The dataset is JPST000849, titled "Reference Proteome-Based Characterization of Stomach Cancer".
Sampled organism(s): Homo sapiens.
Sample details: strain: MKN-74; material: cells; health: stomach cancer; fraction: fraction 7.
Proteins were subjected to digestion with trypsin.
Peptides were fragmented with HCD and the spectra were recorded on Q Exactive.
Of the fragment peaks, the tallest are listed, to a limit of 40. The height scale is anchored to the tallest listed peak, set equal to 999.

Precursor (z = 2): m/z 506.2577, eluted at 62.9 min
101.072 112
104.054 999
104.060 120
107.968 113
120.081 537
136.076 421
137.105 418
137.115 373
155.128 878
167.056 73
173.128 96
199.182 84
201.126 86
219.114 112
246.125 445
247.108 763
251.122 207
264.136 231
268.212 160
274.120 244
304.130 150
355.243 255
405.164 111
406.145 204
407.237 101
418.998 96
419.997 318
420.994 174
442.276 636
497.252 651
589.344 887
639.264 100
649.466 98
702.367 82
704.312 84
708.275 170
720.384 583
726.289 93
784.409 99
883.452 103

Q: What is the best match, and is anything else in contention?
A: QYMFSSLK[Label:13C(6)15N(2)]
Confidence: 0.99

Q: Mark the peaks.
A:
155.128,y1
268.212,y2
355.243,y3
442.276,y4
589.344,y5
720.384,y6
883.452,y7
137.115,y1-H2O
274.120,b2-H2O
405.164,b3-H2O
406.145,b3-NH3
639.264,b5-H2O
726.289,b6-H2O
101.072,a1
264.136,a2
497.252,parent-H2O²⁺
173.128,internal SL-CO
201.126,internal SL
104.054,immonium M
120.081,immonium F
136.076,immonium Y

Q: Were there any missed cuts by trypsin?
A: No missed sites.

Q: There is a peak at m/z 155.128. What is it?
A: m/z 155.128, ion y1, the last residue (K), charge 1+.

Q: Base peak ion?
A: m/z 104.054: immonium M, the immonium ion of methionine.

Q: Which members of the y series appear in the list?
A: y1, y2, y3, y4, y5, y6 and y7.